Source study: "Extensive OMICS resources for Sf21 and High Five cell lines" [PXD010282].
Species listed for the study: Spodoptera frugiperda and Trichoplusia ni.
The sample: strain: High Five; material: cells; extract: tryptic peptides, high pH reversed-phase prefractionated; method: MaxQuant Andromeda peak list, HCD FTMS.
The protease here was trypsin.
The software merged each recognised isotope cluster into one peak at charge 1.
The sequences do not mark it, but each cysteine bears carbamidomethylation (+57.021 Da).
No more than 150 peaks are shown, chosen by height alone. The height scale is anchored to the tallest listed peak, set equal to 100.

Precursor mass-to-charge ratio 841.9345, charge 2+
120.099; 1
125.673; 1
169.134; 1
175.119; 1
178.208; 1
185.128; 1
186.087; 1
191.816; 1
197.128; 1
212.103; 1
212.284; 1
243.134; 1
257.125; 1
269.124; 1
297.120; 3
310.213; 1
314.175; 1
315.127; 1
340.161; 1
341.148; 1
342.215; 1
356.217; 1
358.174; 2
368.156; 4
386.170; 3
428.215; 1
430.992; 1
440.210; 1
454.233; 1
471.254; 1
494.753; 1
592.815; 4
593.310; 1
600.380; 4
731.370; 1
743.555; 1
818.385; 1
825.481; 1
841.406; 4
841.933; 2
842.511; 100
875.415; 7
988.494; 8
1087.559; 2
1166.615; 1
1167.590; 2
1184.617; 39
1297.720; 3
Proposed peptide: EAGGALPVLGSHQQYR
Conf.: very strong
Could also be: none close
Modifications: none
Theoretical neutral mass: 1681.8536 Da
Bond coverage: 9 of 15
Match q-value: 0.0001
From protein: Nuclear pore complex protein Nup160 (LOC113501404, A0A7E5WC87)
Organism: Trichoplusia ni
Measured neutral mass: 1681.854 Da
Residues whose order the peaks leave open: E1-G4, H12-Y15
Annotated peaks: 175.119 = y1, 731.370 = y5, 818.385 = y6, 875.415 = y7, 988.494 = y8, 494.753 = y8^2, 1087.559 = y9, 1184.617 = y10, 592.815 = y10^2, 1297.720 = y11, 315.127 = b4, 386.170 = b5, 1166.615 = y10-H2O, 1167.590 = y10-NH3, 297.120 = b4-H2O, 368.156 = b5-H2O, 358.174 = a5, 841.933 = precursor^2, 169.134 = internal-PV-CO, 185.128 = internal-AL, 186.087 = internal-AGG, 197.128 = internal-PV, 257.125 = internal-QQ, 310.213 = internal-LPV